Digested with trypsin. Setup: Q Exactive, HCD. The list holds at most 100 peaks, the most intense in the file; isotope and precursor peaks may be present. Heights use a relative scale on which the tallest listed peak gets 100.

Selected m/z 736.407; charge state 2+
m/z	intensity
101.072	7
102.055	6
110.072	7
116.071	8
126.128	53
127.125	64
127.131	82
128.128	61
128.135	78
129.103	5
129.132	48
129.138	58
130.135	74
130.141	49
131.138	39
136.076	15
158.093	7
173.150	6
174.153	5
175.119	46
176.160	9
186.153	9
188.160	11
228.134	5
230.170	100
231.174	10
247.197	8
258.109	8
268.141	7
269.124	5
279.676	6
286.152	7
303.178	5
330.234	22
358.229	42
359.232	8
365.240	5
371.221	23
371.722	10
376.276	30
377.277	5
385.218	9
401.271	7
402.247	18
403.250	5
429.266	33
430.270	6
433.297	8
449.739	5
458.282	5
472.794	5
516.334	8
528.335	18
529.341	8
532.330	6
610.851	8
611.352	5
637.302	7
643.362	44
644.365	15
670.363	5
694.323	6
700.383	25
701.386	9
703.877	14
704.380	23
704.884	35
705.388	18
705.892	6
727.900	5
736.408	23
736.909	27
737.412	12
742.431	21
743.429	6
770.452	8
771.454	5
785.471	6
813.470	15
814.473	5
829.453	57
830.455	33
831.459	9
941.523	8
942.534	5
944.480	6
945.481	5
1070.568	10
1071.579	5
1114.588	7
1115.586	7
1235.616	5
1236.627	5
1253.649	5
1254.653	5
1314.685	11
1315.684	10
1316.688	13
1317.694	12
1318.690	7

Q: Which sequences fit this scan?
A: (tmt)-QAVDGLQEVQR
Chance of being right: 0.99

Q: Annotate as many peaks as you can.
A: Q immonium (101.072), E immonium (102.055), tag reporter (126.128), tag reporter (127.125), tag reporter (127.131), tag reporter (128.128), tag reporter (128.135), tag reporter (129.132), tag reporter (129.138), tag reporter (130.135), tag reporter (130.141), tag reporter (131.138), y1-NH3 (158.093), y1 (175.119), tag ion (230.170), tag ion isotope (231.174), y2-NH3 (286.152), y2 (303.178), a1 (330.234), b1 (358.229), b1 isotope (359.232), y3-NH3 (385.218), a2 (401.271), y3 (402.247), y3 isotope (403.250), b2 (429.266), b2 isotope (430.270), b3 (528.335), b3 isotope (529.341), b4 (643.362), b4 isotope (644.365), b5 (700.383), b5 isotope (701.386), prec-NH3^2 (727.900), prec^2 (736.408), prec^2 isotope (736.909), prec^2 2nd isotope (737.412), a6 (785.471), b6 (813.470), b6 isotope (814.473), y7 (829.453), y7 isotope (830.455), y7 2nd isotope (831.459), b7 (941.523), b7 isotope (942.534), y8 (944.480), y8 isotope (945.481), b8 (1070.568), b8 isotope (1071.579), y10 (1114.588), y10 isotope (1115.586)

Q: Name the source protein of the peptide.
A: Adenylosuccinate synthetase isozyme 1 (Adss1, P28650), residues 142 to 152.